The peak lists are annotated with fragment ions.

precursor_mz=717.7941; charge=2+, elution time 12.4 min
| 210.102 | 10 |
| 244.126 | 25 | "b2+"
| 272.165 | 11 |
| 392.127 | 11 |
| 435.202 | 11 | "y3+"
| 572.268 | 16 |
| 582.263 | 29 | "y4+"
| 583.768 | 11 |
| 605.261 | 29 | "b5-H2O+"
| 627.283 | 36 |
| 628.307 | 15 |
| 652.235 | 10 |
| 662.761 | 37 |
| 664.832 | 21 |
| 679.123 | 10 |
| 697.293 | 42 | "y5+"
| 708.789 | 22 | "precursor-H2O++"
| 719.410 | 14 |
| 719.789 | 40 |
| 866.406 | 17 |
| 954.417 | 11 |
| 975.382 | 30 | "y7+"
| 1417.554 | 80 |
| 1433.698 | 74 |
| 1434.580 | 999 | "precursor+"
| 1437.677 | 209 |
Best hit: KDTDYDDFEMR
Confidence in the match: high
Modifications: none | Molecular formula: C60H87N15O24S | Intensity explained: 65% | Taxon: Saccharomyces cerevisiae | Neutral mass: 1433.574 Da | Order not shown by the fragments: K1-D2, T3-D4, Y5-D6, E9-R11

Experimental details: The sample is from Saccharomyces cerevisiae. Vacuoles were isolated from wild-type and vps35 deletion Saccharomyces cerevisiae grown to stationary phase and analysed by label-free proteomics. The aim was to identify retromer cargoes that accumulate in vacuoles when the retromer subunit Vps35 is missing. Experimental condition: strain: BY4741; material: isolated vacuoles; genotype: vps35 deletion; time: stationary phase. Proteolysis was carried out with trypsin. Run on timsTOF Pro.